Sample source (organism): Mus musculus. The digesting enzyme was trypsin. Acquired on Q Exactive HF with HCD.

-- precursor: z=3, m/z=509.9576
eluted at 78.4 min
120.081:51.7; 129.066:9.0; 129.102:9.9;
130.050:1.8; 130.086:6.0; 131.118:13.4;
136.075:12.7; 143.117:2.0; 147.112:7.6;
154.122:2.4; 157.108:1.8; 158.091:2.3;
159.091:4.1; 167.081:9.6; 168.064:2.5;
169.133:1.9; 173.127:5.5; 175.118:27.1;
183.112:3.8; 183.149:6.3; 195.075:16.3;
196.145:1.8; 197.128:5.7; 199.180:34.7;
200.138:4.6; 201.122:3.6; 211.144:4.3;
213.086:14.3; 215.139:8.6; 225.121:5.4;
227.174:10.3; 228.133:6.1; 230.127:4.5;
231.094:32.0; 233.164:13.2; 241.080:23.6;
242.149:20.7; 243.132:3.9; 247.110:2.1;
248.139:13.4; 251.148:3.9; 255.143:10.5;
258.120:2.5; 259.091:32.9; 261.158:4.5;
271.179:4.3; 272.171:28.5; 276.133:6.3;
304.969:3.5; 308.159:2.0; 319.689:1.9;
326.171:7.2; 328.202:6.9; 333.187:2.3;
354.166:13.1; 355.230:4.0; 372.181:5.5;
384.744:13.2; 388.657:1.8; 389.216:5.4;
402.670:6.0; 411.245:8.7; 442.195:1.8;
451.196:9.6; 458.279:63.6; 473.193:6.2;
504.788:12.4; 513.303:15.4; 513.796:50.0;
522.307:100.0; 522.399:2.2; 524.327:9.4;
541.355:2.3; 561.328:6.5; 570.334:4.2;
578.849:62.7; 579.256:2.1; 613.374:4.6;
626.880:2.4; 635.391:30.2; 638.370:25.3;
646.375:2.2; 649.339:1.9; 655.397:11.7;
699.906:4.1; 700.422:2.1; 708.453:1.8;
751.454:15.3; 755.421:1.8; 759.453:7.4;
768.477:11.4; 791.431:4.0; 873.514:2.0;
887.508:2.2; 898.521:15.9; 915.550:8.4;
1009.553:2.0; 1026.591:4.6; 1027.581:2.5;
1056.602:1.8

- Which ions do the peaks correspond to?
  y_1 +R 175.12 | y_2 +P 272.17 | y_4 +LR 541.36 | y_4++ 271.18 | y_5 +N 655.40 | y_5++ 328.20 | y_6 +L 768.48 | y_6++ 384.74 | y_7 +F 915.55 | y_7++ 458.28 | y_8++ +Q 522.31 | y_9++ +L 578.85 | y_10++ +L 635.39 | y_11++ +E 699.91 | b_2 +EE 259.09 | y_1-H2O 157.11 | y_1-NH3 158.09 | y_2-NH3 255.14 | y_3-NH3 411.25 | y_4-NH3 524.33 | y_5-NH3 638.37 | y_5-NH3++ 319.69 | y_6-NH3 751.45 | y_7-NH3 898.52 | y_8-NH3++ 513.80 | y_9-NH3++ 570.33 | y_10-NH3++ 626.88 | b_2-H2O 241.08 | b_3-H2O 354.17 | a_2 231.09 | int LL-CO 199.18 | int LN-CO 200.14 | int EL-CO 215.14 | int EL-H2O 225.12 | int LL 227.17 | int LN 228.13 | int FL-CO 233.16 | int LQ 242.15 | int EL 243.13 | int QF-CO 248.14 | int FL 261.16 | int QF 276.13 | int LLQ 355.23 | int LQF 389.22 | immonium F 120.08

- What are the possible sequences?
  EELLQFLNLRPR [99%]